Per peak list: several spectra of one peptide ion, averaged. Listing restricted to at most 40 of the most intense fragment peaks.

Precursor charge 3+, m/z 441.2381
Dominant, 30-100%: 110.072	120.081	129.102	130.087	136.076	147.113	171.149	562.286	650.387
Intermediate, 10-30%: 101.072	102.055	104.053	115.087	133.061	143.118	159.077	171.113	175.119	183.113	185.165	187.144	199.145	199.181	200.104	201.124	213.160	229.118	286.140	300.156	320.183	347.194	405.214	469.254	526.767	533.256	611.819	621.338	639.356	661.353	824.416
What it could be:
#1 VVADLYKADAEK (confidence 0.99)
Elemental formula: C59H96N14O20 | Share of listed intensity explained: 63% | Protein match: Protein YdgH (ydgH, P76177) | Residues: 84-95 | Species: Escherichia coli | Order not shown by the fragments: A8-D9, A10-E11
Peak annotations: 129.102 = y(1)-H2O, 171.149 = a(2), 147.113 = y(1), 562.286 = y(10)++, 130.087 = y(1)-NH3, 136.076 = imm. Y, 824.416 = y(7), 661.353 = b(6), 201.124 = DL-CO internal, 533.256 = y(5), 143.118 = VA-CO internal, 199.145 = b(2), 611.819 = y(11)++, 526.767 = y(9)++, 469.254 = y(8)++, 102.055 = imm. E, 286.140 = VAD internal, 347.194 = y(3), 300.156 = ADL internal, 171.113 = VA internal, 229.118 = DL internal

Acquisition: Sample species: Escherichia coli. Which fragmentation method? HCD.